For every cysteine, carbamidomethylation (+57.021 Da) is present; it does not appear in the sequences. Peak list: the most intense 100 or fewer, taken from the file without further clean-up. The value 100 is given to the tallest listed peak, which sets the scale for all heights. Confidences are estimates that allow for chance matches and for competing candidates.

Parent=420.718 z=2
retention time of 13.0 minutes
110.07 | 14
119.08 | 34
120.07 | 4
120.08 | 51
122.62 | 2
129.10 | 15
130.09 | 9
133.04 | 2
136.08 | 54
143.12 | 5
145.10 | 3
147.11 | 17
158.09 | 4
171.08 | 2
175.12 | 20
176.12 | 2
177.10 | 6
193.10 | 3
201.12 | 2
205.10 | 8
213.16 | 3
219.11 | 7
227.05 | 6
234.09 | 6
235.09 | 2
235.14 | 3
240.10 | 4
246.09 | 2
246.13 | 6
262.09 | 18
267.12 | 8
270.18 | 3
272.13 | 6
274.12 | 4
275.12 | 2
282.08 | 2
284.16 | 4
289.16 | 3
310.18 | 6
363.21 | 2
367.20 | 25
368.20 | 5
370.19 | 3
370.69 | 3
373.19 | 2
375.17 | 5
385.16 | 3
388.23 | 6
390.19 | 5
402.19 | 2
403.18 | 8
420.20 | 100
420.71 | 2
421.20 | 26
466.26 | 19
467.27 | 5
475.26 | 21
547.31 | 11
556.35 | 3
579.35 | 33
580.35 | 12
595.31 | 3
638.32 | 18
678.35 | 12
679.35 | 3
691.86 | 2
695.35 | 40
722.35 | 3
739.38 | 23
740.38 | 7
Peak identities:
- y1+, 147.11
- y2+, 310.18
- y3+, 367.20
- y4+, 466.26
- y5+, 579.35
- y6+, 739.38
- y6++, 370.19
- b2+, 262.09
- b3+, 375.17
- y1-H2O+, 129.10
- y1-NH3+, 130.09
- y6-NH3+, 722.35
- a2+, 234.09
- int(LVG), 270.18
- int(CLV), 373.19
- imm(C(cam)), 133.04
- imm(Y), 136.08
- y3+ isotope, 368.20
- y4+ isotope, 467.27
- y6+ isotope, 740.38
Assignment: TCLVGYK, probability 99%
Modified residues: only the fixed ones | Bonds covered: 6 of 6 | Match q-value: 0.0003 | Protein match: Transcription initiation factor TFIID subunit 5 (TAF5, Q15542) | Location: 576-582 | Protein's organism: Homo sapiens | Neutral mass: 839.421 Da | Order not shown by the fragments: none

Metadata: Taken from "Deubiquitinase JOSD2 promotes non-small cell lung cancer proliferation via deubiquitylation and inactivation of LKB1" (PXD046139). The sample was taken from Homo sapiens. The proteins underwent trypsin digestion. Setup: Q Exactive Plus, HCD.